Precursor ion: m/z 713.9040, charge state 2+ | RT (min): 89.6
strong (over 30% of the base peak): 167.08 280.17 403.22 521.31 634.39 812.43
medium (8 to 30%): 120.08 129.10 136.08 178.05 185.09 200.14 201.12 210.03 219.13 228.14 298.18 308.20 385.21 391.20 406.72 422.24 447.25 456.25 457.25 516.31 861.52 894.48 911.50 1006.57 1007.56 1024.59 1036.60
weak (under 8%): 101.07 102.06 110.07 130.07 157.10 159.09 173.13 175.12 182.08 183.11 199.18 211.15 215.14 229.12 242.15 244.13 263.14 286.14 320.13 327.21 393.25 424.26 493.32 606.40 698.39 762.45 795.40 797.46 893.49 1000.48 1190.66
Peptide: QVYPPINVLPSLS
Est. probability: 99%
Other contenders: none in contention
Theoretical neutral mass: 1425.7868 Da | Error: +4.7 ppm | Explained intensity: 74% | Bond coverage: 7 of 12 | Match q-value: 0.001 | Cleavage: one end was not made by the enzyme
Identified fragments:
mz,ion
403.22,y_4
280.17,internal LPS-H2O
167.08,internal PS-H2O
634.39,internal PPINVL
812.43,b_7
521.31,internal PPINV
911.50,b_8
298.18,internal LPS
185.09,internal PS
136.08,imm(Y)
1024.59,b_9
228.14,b_2
219.13,y_2
201.12,y_2-H2O
422.24,internal PPIN
894.48,b_8-NH3
200.14,a_2
1007.56,b_9-NH3
457.25,internal VYPP
516.31,y_5
391.20,b_3
308.20,internal PPI
1036.60,y_10
385.21,y_4-H2O
1006.57,b_9-H2O
157.10,internal PS-CO
698.39,b_6
101.07,a_1
893.49,b_8-H2O
424.26,internal PINV
211.15,internal PI
327.21,internal INV
795.40,b_7-NH3
1190.66,b_11-H2O
263.14,internal VY

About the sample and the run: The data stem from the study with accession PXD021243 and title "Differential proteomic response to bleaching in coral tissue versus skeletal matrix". Conditions of this sample: organism: Montipora capitata; material: skeletal matrix; treatment: non-bleached. Proteins were subjected to digestion with trypsin. The mass spectrometer used was Q Exactive, with HCD as the fragmentation method.